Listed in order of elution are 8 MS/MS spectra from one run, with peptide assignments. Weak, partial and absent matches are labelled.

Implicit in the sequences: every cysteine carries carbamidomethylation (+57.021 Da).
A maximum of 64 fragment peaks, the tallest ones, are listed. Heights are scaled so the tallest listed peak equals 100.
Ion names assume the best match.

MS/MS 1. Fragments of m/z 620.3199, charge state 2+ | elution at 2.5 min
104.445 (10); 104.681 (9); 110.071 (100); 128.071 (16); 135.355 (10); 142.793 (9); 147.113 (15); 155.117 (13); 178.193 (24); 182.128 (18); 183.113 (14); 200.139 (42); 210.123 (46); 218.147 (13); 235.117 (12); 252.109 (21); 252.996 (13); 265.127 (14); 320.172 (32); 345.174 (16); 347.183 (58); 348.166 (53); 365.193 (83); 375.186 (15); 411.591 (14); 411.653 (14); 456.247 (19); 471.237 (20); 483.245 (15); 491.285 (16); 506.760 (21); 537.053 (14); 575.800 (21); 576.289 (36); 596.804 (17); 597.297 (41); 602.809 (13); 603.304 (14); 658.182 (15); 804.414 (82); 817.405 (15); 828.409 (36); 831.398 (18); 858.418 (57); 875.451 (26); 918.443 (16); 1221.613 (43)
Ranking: no confident match

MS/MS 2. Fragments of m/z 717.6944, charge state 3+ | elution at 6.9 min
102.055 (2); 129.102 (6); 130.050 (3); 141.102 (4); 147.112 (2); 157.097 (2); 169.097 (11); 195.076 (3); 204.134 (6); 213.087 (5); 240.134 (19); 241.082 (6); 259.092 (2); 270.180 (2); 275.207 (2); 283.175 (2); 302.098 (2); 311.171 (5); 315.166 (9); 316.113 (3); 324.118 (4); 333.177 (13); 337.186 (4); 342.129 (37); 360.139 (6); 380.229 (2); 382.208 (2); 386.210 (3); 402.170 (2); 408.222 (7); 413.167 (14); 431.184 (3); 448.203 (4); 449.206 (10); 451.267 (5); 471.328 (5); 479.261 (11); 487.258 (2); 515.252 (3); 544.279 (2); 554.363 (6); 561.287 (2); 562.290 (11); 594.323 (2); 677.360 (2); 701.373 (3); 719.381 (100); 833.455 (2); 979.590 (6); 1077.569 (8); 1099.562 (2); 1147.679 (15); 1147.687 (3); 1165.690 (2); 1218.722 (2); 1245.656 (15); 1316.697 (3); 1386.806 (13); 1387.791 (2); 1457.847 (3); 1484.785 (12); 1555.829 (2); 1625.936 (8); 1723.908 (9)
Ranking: none found

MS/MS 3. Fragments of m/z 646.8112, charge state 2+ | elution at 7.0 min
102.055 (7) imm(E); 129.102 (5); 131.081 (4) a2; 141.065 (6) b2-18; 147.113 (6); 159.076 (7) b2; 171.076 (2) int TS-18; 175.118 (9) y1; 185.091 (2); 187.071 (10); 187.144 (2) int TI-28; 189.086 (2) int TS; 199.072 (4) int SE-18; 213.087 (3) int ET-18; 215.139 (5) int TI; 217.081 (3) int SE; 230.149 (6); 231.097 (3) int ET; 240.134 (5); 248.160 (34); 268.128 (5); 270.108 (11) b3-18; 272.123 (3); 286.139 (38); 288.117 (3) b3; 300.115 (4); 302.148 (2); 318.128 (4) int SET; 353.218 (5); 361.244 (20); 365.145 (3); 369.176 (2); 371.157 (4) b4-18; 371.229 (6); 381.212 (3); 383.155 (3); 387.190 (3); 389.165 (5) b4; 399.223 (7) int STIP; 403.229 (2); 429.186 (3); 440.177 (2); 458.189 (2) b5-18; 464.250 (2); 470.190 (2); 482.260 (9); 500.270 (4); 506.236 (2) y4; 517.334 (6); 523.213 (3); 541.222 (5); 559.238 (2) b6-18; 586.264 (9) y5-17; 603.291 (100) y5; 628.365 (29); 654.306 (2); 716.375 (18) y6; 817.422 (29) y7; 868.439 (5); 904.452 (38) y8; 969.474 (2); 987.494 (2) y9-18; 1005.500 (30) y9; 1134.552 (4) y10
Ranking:
1) ASETSTIPAMER 99%
Molecular formula: C52H89N15O21S
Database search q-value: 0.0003
Order not fixed by the main ion series: A1-S2, A9-E11

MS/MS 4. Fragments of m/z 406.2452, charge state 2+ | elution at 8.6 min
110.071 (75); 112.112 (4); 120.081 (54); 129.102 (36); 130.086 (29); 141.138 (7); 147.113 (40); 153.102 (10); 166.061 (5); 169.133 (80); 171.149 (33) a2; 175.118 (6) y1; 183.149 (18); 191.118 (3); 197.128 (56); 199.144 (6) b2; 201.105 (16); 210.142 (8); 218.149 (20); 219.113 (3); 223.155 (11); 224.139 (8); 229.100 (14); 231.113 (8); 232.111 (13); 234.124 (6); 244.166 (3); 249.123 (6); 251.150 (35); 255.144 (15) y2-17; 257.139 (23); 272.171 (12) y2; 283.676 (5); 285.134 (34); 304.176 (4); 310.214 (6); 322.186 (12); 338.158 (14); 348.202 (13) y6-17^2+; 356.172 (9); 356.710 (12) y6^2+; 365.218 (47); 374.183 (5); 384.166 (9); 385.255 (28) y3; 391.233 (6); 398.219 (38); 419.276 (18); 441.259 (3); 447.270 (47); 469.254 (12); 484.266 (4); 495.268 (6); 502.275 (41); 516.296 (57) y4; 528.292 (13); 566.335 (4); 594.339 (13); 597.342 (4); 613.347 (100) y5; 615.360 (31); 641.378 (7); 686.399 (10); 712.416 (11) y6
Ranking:
1) VVPMLPR 95%
Molecular formula: C37H66N10O8S
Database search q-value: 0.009
Order not fixed by the main ion series: none

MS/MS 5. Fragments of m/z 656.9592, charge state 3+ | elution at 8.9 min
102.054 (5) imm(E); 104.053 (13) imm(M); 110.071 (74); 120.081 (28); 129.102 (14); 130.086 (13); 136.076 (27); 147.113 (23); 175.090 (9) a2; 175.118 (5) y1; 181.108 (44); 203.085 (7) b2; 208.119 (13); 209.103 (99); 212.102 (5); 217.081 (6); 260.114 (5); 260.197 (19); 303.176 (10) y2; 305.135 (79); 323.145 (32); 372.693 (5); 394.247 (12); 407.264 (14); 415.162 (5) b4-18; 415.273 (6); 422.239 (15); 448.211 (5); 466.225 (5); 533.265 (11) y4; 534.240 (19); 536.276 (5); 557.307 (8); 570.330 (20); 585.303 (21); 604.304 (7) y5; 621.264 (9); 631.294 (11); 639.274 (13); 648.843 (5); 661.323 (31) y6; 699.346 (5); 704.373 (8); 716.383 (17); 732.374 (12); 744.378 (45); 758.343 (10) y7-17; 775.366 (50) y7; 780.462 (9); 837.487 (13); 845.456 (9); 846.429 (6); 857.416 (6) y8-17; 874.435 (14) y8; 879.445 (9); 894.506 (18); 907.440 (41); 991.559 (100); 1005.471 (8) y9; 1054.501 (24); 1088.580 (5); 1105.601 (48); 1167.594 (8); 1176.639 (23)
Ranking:
1) MAETVDTSEMVNGATEQR 90%
Molecular formula: C77H129N23O33S2
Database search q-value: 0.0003
Order not fixed by the main ion series: M1-A2, E3-E9, T15-E16

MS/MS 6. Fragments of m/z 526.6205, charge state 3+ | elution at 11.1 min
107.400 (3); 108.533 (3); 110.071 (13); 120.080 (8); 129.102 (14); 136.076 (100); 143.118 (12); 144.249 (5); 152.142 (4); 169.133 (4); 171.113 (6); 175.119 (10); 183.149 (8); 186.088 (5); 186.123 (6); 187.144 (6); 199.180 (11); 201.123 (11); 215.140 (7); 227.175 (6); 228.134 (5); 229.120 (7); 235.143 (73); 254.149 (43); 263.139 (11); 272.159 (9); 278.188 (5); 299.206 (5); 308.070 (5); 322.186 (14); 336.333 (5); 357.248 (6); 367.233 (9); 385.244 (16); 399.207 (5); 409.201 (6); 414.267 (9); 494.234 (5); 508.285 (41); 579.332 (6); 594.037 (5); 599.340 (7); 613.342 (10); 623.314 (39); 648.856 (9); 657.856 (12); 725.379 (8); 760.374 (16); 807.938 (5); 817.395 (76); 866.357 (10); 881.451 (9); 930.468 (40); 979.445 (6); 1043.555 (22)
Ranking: no peptide assigned

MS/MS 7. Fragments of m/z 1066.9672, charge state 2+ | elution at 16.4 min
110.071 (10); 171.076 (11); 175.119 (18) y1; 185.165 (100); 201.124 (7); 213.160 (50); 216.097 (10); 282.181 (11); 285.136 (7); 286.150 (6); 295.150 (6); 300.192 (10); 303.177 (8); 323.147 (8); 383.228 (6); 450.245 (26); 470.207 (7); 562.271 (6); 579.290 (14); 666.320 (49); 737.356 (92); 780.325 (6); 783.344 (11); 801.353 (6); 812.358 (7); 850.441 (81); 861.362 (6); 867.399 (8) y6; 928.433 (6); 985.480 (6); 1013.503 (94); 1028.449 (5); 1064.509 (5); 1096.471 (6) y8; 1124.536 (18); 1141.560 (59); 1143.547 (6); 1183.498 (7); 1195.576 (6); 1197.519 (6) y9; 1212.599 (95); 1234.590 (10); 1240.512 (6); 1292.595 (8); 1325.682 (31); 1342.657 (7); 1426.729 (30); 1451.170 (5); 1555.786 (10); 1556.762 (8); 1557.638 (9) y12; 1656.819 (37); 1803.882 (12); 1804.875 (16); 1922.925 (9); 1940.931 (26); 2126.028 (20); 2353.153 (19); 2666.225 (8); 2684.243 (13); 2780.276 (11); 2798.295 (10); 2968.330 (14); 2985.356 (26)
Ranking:
1) VFESINMDTNDMWLMMR 85%
Molecular formula: C91H141N23O28S4
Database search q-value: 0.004
Order not fixed by the main ion series: V1-I5, N6-D8, N10-D11, M12-M16

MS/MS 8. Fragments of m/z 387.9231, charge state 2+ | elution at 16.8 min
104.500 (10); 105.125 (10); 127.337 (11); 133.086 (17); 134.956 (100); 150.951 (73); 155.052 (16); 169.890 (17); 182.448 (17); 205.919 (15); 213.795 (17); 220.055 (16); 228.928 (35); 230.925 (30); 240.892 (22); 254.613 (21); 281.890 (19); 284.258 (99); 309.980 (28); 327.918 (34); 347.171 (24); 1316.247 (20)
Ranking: none found

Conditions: Protein digestion was performed with trypsin. The spectra were recorded on Orbitrap Fusion Lumos.